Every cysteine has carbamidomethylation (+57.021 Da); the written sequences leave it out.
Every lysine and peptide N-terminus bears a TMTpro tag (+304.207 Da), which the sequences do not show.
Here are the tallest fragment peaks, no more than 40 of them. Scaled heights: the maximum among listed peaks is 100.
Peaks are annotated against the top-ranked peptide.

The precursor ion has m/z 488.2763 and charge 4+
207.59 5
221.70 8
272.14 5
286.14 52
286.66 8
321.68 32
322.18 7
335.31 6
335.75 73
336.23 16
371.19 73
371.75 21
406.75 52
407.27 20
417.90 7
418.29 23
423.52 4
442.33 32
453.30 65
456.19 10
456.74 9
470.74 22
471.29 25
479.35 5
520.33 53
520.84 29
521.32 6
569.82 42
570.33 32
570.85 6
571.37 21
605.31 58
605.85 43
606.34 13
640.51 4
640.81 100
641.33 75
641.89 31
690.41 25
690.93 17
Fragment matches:
y5	471.29
y9 2+	470.74
y10 2+ +V	520.33
y11 2+ +V	569.82
y12 2+ +A	605.31
y13 2+ +A	640.81
y14 2+ +V	690.41
b1 +H	442.33
b1 2+	221.70
b3 2+ +EV	335.75
b4 2+ +A	371.19
b5 2+ +A	406.75
b6 2+ +V	456.74
y5-H2O	453.30
b2 2+ or y3-NH3	286.14
Possible sequences:
- HEVAAVVTRPDAPAGR: secure, 99%
Chemical formula: C78[13C]7H141N25[15N]2O25
Mass error: -0.3 ppm
Matched intensity: 61%
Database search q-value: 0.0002
Stretches of unproven order: T8-D11, A12-R16

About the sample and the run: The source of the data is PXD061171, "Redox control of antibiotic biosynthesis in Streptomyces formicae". The sample is from Streptomyces formicae. Digestion was done with trypsin. Spectra were recorded on Orbitrap Eclipse using CID fragmentation. Fragment m/z values are accurate only to about 0.5.